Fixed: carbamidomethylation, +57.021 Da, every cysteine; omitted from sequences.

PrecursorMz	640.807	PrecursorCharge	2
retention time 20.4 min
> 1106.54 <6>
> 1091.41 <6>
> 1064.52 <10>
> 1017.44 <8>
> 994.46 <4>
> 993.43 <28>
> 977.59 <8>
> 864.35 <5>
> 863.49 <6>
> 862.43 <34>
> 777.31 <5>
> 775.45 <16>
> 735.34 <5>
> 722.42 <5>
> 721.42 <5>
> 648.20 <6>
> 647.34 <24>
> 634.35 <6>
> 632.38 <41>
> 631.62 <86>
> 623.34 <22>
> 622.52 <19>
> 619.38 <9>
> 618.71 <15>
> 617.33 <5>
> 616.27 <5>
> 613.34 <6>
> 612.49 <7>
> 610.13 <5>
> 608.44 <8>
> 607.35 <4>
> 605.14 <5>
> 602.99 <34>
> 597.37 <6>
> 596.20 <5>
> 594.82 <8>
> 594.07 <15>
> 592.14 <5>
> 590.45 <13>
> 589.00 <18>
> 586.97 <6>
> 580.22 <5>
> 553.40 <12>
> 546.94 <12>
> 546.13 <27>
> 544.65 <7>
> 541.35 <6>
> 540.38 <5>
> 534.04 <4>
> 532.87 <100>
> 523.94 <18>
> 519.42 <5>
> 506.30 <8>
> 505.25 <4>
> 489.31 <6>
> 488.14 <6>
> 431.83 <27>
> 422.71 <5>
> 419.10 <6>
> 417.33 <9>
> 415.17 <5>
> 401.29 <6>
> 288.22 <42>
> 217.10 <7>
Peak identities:
* 288.22 = y2
* 417.33 = y3
* 546.13 = y4
* 647.34 = y5
* 775.45 = y6
* 862.43 = y7
* 431.83 = y7++
* 977.59 = y8
* 1064.52 = y9
* 532.87 = y9++
* 590.45 = y10++
* 217.10 = b2
* 419.10 = b4
* 506.30 = b5
* 634.35 = b6
* 735.34 = b7
* 864.35 = b8
* 993.43 = b9
* 1106.54 = b10
* 523.94 = y9-H2O++
* 401.29 = b4-H2O
* 488.14 = b5-H2O
* 616.27 = b6-H2O
* 631.62 = parent-H2O++
* 546.94 = y4 iso1
* 648.20 = y5 iso1
* 863.49 = y7 iso1
* 994.46 = b9 iso1
What it could be:
#1 TDSDSKTEELR (0.99)
Mods: none; Chemical formula: C50H85N15O24; Calculated monoisotopic mass: 1279.5892 Da; Matched intensity: 61%; Termini: one end was not made by the enzyme; Stretches of unproven order: none

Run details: Recorded for this sample: run type: standard; material: synthetic tryptic peptide pool. Note that the data were acquired on Orbitrap Fusion ETD with CID fragmentation. Fragment m/z values are accurate only to about 0.5. Sample: chemically synthesised peptides.